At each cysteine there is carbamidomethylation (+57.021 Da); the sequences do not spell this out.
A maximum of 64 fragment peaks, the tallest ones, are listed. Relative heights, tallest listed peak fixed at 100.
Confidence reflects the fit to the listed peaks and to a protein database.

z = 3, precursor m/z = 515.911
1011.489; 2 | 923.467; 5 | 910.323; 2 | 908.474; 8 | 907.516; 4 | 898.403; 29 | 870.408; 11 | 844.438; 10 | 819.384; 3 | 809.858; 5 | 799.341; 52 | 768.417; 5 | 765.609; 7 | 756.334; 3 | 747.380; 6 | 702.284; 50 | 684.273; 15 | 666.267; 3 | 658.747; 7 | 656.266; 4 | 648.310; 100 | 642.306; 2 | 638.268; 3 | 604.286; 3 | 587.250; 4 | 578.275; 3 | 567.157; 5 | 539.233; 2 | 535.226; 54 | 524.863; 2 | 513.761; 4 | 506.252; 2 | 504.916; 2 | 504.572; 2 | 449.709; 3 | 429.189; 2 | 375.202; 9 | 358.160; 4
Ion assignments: -
Possible peptides: unknown
Measured neutral mass: 1544.711 Da

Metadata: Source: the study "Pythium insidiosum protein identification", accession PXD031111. The sample was prepared from Pythium sp. PV So7. The sample: strain: Pi-S; material: cell-free culture filtrate; medium: Sabouraud dextrose broth; time: 7 days; treatment: 37 °C (body temperature). The digestion used trypsin. Acquired on Bruker Daltonics micrOTOF series.